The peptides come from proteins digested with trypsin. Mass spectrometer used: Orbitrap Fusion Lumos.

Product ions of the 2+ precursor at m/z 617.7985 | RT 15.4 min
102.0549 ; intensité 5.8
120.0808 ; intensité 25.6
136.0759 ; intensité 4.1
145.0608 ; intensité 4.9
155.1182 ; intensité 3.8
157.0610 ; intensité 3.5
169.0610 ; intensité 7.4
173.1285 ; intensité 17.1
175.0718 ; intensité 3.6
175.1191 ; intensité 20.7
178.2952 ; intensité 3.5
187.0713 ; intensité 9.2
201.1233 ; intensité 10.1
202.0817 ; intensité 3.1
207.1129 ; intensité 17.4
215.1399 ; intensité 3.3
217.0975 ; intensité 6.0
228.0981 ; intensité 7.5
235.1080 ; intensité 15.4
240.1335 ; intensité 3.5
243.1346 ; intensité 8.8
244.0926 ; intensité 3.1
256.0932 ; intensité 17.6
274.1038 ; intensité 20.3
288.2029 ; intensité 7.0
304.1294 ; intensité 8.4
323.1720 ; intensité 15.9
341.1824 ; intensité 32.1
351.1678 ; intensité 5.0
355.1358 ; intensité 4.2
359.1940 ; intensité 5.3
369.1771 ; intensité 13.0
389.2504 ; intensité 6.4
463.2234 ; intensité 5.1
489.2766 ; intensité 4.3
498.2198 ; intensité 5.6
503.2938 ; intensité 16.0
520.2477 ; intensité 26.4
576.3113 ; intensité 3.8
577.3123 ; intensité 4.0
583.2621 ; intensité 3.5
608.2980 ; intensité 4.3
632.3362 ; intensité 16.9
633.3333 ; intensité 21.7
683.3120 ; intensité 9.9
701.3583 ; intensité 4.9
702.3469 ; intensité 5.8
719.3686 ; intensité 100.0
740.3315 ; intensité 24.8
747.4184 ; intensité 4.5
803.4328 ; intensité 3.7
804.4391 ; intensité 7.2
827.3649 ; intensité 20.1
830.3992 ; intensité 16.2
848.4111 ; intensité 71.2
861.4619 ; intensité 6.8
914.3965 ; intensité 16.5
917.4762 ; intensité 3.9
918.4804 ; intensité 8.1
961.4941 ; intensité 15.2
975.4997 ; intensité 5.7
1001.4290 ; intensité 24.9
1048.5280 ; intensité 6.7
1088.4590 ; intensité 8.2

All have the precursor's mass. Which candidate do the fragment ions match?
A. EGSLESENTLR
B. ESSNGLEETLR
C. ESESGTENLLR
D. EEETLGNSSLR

Option: A; peptide: EGSLESENTLR. Counting the matched b and y ions gives 11 for A, 3 for B, 2 for C and 4 for D.

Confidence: 99%
Fragment ions: 175.1191 is y1 | 288.2029 is y2 | 389.2504 is y3 | 503.2938 is y4 | 632.3362 is y5 | 719.3686 is y6 | 848.4111 is y7 | 961.4941 is y8 | 1048.5280 is y9 | 187.0713 is b2 | 274.1038 is b3 | 701.3583 is y6-H2O | 702.3469 is y6-NH3 | 830.3992 is y7-H2O | 169.0610 is b2-H2O | 256.0932 is b3-H2O | 369.1771 is b4-H2O | 498.2198 is b5-H2O | 102.0549 is a1 | 145.0608 is int GS | 173.1285 is int SL-CO | 201.1233 is int SL | 215.1399 is int TL | 243.1346 is int LE | 244.0926 is int EN
Further peaks fit a co-eluting peptide: FSSSSGYGGGSSR (2+, m/z 618.27): 235.1080 is b2 | 463.2234 is y5 | 520.2477 is y6 | 683.3120 is y7 | 740.3315 is y8 | 827.3649 is y9 | 914.3965 is y10 | 1001.4290 is y11 | 1088.4590 is y12